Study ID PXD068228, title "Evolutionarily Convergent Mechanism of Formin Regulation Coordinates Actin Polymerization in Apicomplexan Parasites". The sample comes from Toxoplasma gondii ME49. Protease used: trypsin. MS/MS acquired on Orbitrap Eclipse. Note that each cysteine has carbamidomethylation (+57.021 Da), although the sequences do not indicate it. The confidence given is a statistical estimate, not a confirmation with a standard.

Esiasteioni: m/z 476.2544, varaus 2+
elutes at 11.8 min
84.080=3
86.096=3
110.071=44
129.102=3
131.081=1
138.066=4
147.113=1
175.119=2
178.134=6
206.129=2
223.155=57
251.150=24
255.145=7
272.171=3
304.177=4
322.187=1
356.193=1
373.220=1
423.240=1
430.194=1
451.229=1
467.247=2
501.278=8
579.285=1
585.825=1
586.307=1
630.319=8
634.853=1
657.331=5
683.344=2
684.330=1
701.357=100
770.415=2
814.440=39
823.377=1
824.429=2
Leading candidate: HIAEQTPR
Probability correct: 99%
Competing matches: none found
Modified residues: none
Error: +0.9 ppm
Source protein: Lectin family protein (TGME49_258950, S8F149)
Taxon: Toxoplasma gondii
Observed mass: 950.494 Da
Order taken from the database: none
Labelled peaks: 86.096 is immonium L/I; 110.071 is immonium H; 175.119 is y1; 223.155 is a2; 251.150 is b2; 255.145 is y2-NH3; 272.171 is y2; 304.177 is b3-H2O; 322.187 is b3; 356.193 is y3-NH3; 373.220 is y3; 430.194 is internal AEQT; 451.229 is b4; 467.247 is prec-H2O++; 501.278 is y4; 579.285 is b5; 630.319 is y5; 683.344 is y6-H2O; 684.330 is y6-NH3; 701.357 is y6; 814.440 is y7